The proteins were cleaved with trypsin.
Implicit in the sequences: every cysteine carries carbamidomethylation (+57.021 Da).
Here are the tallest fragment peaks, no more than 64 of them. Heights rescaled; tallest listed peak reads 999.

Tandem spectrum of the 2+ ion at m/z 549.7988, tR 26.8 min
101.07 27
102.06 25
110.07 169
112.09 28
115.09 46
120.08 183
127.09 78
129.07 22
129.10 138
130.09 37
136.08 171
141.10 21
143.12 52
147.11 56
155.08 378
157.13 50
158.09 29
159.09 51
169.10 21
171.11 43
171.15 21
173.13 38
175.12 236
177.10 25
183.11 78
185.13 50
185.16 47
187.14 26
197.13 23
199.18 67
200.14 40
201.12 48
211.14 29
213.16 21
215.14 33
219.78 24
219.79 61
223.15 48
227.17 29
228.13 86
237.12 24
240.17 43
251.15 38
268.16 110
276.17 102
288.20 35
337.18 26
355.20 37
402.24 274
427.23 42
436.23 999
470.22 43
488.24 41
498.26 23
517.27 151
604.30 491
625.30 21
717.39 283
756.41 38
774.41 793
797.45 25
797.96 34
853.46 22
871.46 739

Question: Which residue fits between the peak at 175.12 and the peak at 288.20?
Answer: Peak-to-peak difference 113.08; matches leucine or isoleucine (L/I), residue mass 113.08.

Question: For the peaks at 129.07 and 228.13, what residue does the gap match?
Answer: The difference is 99.06, which corresponds to valine (V), residue mass 99.07.

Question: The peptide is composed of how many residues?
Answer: Its length is 11 residues.

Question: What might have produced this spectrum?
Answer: AGVPGLSDNIR
Chance of being right: 99%

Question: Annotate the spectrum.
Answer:
| m/z | ion |
|---|---|
| 101.07 | a2 |
| 112.09 | imm. R-NH3 |
| 127.09 | int(PG-CO) |
| 129.07 | b2 |
| 143.12 | int(GL-CO) |
| 155.08 | int(PG) |
| 158.09 | y1-NH3 |
| 171.11 | int(GL) |
| 173.13 | int(LS-CO) |
| 175.12 | y1 |
| 183.11 | int(LS-H2O) |
| 197.13 | int(VP) |
| 200.14 | a3 |
| 201.12 | int(LS) |
| 228.13 | b3 |
| 268.16 | int(PGL) |
| 288.20 | y2 |
| 355.20 | int(PGLS) |
| 402.24 | y3 |
| 427.23 | y8-H2O 2+ |
| 436.23 | y8 2+ |
| 470.22 | int(PGLSD) |
| 517.27 | y4 |
| 604.30 | y5 |
| 717.39 | y6 |
| 774.41 | y7 |
| 853.46 | y8-H2O |
| 871.46 | y8 |